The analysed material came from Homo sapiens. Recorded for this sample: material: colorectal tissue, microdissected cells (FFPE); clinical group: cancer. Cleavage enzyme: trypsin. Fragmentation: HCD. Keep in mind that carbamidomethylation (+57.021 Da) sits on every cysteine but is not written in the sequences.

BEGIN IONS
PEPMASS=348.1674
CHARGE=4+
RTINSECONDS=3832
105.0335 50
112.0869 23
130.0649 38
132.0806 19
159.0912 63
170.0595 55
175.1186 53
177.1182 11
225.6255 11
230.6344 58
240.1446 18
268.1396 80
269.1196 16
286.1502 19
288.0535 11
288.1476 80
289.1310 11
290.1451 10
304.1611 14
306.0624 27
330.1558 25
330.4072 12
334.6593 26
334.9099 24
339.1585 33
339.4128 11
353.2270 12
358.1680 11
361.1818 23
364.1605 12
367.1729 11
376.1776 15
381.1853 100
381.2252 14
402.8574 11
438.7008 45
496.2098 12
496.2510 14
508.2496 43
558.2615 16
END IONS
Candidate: ERLDDWDRER
How sure: firm, 99%
From protein: YLP motif-containing protein 1 (YLPM1, P49750)
Residues: 1216-1225
Measured neutral mass: 1388.640 Da
Peak labels: 175.12 -> y1 +R; 304.16 -> y2 +E; 230.63 -> y3(2+) +R; 288.15 -> y4(2+) +D; 381.19 -> y5(2+) +W; 438.70 -> y6(2+) +D; 496.21 -> y7(2+) +D; 286.15 -> b2 +ER; 558.26 -> y4-17; 268.14 -> b2-18; 381.23 -> b3-18; 496.25 -> b4-18; 112.09 -> immonium R-17; 159.09 -> immonium W